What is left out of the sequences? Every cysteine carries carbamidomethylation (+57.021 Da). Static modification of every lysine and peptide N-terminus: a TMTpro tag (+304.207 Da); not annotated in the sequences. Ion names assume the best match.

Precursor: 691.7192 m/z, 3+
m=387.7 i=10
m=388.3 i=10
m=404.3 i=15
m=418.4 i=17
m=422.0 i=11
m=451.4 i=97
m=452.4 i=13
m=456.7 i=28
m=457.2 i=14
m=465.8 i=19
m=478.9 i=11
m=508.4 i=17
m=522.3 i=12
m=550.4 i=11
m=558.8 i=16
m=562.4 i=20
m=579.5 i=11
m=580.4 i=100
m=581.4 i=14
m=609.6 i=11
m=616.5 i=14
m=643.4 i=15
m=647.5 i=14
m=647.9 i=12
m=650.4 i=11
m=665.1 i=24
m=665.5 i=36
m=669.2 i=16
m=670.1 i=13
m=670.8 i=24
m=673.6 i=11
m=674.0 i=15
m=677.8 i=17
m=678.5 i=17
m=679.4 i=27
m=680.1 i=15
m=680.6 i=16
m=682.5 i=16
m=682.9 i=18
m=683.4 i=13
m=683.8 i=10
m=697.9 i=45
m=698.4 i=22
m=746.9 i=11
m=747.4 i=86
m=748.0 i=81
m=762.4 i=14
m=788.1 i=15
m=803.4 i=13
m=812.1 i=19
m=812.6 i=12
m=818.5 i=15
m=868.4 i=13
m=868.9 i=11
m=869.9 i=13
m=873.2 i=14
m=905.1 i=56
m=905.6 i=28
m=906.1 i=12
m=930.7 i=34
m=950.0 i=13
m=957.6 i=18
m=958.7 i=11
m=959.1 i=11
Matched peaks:
b1 418.4
y1 451.4
y1 isotope 452.4
b7++ 558.8
y2-H2O 562.4
y2 580.4
y2 isotope 581.4
b8++ 616.5
y3 679.4
b9++ 697.9
b10++ 747.4
b11++ 812.1
b6 930.7
y5 957.6
y5 isotope 958.7
First choice: ISPQTVWDYVEK, probability 99%
Chemical formula: C84[13C]14H151N17[15N]4O27
Calculated mass: 2072.1439 Da
Intensity explained: 39%
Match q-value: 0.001
Protein: PHD finger protein 3 (PHF3, Q92576)
Position in protein: 1249-1260
Order not fixed by the main ion series: S2-V6

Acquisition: The sample material stems from Homo sapiens. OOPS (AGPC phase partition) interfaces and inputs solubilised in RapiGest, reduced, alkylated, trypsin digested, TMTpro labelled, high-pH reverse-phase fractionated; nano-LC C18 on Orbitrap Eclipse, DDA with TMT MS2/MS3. Conditions of this sample: material: cultured cells; extract: OOPS interface (RNA-bound proteins); mixed conditions: mesothelioma patient-derived cell lines 7T, 8T, 13T and healthy primary control cells. Proteins were subjected to digestion with trypsin. Ion dissociation was performed by CID. Fragments were measured at unit resolution, so match them within 0.5 m/z.